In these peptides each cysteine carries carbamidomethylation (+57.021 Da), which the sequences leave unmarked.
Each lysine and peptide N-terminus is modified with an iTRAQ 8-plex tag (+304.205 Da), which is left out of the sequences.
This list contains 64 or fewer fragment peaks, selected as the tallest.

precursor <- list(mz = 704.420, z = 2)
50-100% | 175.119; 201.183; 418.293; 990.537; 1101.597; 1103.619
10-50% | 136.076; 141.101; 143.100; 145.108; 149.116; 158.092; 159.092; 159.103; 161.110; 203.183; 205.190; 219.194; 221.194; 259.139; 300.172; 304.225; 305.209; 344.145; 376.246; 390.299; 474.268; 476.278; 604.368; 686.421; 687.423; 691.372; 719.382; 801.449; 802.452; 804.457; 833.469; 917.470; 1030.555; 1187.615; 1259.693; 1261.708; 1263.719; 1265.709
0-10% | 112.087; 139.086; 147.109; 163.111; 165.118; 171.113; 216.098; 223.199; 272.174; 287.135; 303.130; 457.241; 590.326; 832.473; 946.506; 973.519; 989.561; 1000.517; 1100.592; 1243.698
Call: LWITNSLTR
Match confidence: 0.99
Next best: none found
Mods: only the fixed ones | Elemental formula: C57[13C]7H106N17[15N]O17 | Bond coverage: 6 of 8 | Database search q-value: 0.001 | Taxon: Phaeodactylum tricornutum | Observed mass: 1406.825 Da
Explained peaks:
112.087 Imm-R-NH3
158.092 y1-NH3
159.092 Imm-W
175.119 y1
259.139 y2-NH3
303.130 internal-TNS
390.299 a1
418.293 b1
476.278 y4
590.326 y5
604.368 b2
691.372 y6
804.457 y7
973.519 y8-NH3
990.537 y8

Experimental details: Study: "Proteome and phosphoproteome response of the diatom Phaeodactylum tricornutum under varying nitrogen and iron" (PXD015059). Sample organism: Phaeodactylum tricornutum. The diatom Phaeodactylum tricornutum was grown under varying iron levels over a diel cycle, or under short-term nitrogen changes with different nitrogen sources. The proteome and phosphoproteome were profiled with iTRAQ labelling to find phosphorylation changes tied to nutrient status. Peptides were produced with trypsin as the protease. Recorded on LTQ Orbitrap Velos.